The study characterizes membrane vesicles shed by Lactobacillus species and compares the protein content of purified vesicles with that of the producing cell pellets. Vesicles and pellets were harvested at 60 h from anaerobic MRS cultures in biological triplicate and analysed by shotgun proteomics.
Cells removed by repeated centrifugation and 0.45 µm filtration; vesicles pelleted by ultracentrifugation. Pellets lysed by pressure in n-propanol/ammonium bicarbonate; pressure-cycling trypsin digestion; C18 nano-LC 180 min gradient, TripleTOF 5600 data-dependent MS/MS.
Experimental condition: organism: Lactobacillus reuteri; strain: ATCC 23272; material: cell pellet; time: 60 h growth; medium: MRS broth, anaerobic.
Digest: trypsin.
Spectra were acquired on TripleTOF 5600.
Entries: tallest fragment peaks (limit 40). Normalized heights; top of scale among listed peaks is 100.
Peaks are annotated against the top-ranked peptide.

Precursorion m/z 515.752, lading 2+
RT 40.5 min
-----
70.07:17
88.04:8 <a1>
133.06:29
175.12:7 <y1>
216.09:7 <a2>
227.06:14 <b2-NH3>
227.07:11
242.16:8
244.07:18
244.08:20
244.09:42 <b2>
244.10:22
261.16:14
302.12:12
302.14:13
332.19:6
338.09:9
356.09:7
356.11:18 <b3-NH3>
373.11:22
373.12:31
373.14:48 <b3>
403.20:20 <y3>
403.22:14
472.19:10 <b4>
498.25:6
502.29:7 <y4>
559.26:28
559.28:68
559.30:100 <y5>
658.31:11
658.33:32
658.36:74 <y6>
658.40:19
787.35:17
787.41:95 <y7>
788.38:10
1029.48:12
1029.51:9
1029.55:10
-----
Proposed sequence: DQEVGVNNR (confidence 99%)
Modifications: none | Explained intensity: 49% | Bonds covered: 6 of 8 | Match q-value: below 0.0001 | Taxon: Limosilactobacillus reuteri | Neutral mass: 1029.489 Da | Residues whose order the peaks leave open: D1-Q2